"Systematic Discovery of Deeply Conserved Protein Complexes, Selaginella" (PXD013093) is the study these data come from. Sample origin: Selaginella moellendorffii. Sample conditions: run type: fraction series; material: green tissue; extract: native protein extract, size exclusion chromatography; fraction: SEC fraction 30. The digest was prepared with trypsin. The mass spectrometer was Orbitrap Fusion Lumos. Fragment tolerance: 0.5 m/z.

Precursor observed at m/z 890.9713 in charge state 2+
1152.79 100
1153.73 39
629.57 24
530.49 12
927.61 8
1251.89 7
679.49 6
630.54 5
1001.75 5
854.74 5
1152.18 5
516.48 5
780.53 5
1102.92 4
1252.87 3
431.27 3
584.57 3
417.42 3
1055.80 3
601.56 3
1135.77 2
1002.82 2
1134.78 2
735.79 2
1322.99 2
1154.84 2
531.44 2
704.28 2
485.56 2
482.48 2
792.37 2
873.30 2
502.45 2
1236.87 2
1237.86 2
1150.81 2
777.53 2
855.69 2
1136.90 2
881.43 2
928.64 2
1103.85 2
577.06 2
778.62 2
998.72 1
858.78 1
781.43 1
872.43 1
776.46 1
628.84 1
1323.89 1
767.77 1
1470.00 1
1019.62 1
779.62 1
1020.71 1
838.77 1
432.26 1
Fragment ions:
- 679.49: y6
- 780.53: y7
- 927.61: y8
- 1055.80: y10
- 1152.79: y11
- 1251.89: y12
- 1322.99: y13
- 735.79: y14++
- 530.49: b5
- 629.57: b6
- 854.74: b9
- 1001.75: b10
- 1102.92: b11
- 1134.78: y11-H2O
- 1135.77: y11-NH3
- 601.56: a6
- 531.44: b5 M+1
- 630.54: b6 M+1
- 781.43: y7 M+1
- 855.69: b9 M+1
- 928.64: y8 M+1
- 1002.82: b10 M+1
- 1103.85: b11 M+1
- 1136.90: y11-NH3 M+1
- 1153.73: y11 M+1
- 1252.87: y12 M+1
- 1323.89: y13 M+1
Candidate: VVIFAVPGAFTPTC[+57.0215]SSK
How sure: 99%
Close rivals: none close
Mass error: +2.9 ppm; Intensity explained: 81%; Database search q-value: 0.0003; Species: Selaginella moellendorffii; Neutral mass: 1779.928 Da; Order not shown by the fragments: V1-I3, G8-A9, P12-K17